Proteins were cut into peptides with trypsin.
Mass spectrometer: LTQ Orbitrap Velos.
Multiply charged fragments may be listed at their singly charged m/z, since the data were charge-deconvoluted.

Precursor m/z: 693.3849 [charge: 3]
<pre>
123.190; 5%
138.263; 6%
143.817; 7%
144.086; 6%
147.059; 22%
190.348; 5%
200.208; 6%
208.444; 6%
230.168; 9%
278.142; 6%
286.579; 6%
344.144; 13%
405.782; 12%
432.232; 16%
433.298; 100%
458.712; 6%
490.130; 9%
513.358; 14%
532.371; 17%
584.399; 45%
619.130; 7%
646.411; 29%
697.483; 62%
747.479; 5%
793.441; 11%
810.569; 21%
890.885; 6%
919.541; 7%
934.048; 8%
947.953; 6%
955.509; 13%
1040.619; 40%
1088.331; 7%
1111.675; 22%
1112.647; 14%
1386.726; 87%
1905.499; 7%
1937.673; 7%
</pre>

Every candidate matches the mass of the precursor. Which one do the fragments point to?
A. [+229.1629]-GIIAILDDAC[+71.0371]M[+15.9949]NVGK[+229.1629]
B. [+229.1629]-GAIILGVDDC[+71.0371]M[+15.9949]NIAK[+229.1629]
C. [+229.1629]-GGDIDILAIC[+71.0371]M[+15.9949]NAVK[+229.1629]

Answer: A

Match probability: 99%
Ion assignments: 433.298 is y2 | 532.371 is y3 | 646.411 is y4 | 793.441 is y5 | 513.358 is b3 | 584.399 is b4 | 697.483 is b5 | 810.569 is b6 | 1040.619 is b8 | 1111.675 is b9 | 344.144 is LDD internal